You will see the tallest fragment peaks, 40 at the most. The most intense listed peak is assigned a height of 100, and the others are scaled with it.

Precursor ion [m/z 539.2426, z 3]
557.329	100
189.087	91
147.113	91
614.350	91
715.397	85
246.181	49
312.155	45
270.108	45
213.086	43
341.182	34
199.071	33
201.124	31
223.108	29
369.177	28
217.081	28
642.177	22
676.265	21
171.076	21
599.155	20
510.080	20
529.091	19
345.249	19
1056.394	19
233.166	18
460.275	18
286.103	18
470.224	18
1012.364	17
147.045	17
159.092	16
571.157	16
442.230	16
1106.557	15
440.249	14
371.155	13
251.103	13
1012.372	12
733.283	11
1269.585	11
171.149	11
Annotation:
147.113	y1+ +K
246.181	y2+ +V
213.086	b2+ +DP
270.108	b3+ +G
Hits:
1. DPGYSTEM[+15.9949]KEESVK: 0.90
Modified residues: oxidation on M8; Molecular formula: C67H106N16O28S; Error: -1.5 ppm; Explained intensity: 18%; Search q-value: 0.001; Source protein: Mitochondrial enolase superfamily member 1 (ENOSF1, Q7L5Y1); Residues: 411-424; Taxon: Homo sapiens; Observed mass: 1614.706 Da; Order taken from the database: D1-P2, Y4-S12

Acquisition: The sample analysed here came from Homo sapiens. Sample details: material: cells; extract: streptavidin pull-down of biotinylated proteins. Protease: trypsin. Analysis was carried out on Q Exactive HF. Fragments with a clear isotope pattern were recalculated as singly charged ions.